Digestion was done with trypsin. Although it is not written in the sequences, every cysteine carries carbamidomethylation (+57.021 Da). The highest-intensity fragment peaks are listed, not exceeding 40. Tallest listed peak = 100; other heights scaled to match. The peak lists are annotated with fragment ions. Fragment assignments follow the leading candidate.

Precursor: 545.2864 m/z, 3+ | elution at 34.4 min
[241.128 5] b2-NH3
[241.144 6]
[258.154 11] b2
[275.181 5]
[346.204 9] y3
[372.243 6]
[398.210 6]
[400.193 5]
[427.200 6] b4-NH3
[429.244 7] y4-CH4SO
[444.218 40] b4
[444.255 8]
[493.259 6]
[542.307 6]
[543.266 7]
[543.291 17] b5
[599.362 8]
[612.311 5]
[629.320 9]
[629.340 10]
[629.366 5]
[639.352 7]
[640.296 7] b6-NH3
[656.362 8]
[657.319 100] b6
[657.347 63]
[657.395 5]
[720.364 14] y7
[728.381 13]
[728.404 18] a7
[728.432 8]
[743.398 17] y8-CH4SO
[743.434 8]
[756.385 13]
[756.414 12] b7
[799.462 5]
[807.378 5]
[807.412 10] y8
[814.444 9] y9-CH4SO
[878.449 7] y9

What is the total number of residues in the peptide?
Peptide length = 16 residues.

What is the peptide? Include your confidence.
1. TRADVNVASGGLM[+15.9949]AQK: almost certain